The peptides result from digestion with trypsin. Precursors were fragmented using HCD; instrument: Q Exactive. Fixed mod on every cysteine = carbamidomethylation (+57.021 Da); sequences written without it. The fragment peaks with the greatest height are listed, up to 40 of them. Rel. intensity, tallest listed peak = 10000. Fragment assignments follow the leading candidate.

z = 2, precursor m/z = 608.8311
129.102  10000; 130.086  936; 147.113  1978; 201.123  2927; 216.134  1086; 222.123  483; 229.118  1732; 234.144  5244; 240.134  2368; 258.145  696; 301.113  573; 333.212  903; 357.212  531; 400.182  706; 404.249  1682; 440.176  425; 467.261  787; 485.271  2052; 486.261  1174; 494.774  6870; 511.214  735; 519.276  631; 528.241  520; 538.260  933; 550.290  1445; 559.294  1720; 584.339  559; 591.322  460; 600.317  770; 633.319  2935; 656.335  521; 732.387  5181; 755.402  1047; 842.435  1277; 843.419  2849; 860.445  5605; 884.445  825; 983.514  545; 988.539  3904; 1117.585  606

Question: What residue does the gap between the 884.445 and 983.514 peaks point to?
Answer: That is a gap of 99.069, so it matches valine (V) (residue mass 99.068).

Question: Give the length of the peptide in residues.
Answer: Residues: 11.

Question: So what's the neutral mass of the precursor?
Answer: Evaluating 2 × (m/z − 1.00728) gives 1215.648 Da.

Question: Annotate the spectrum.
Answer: y(1)-H2O (129.102), y(1)-NH3 (130.086), y(1) (147.113), a(2) (201.123), y(2)-H2O (216.134), b(2) (229.118), y(2) (234.144), int EK-H2O (240.134), int EK (258.145), int NDA (301.113), y(3) (333.212), b(3) (357.212), int VNDA (400.182), y(4) (404.249), b(4)-H2O (467.261), b(4) (485.271), y(9)-NH3^2 (486.261), y(9)^2 (494.774), y(5) (519.276), y(10)-H2O^2 (550.290), y(10)^2 (559.294), b(5) (584.339), precursor-NH3^2 (600.317), y(6) (633.319), y(7) (732.387), y(8)-H2O (842.435), y(8)-NH3 (843.419), y(8) (860.445), b(8) (884.445), b(9) (983.514), y(9) (988.539), y(10) (1117.585)

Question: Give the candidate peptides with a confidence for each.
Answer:
1) VEKQVNDAVSK, probability 99%

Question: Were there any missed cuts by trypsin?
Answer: Yes, 1; the enzyme did not cut after K3.

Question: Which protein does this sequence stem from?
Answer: Succinate-semialdehyde dehydrogenase, mitochondrial (ALDH5A1, P51649), residues 392 to 402.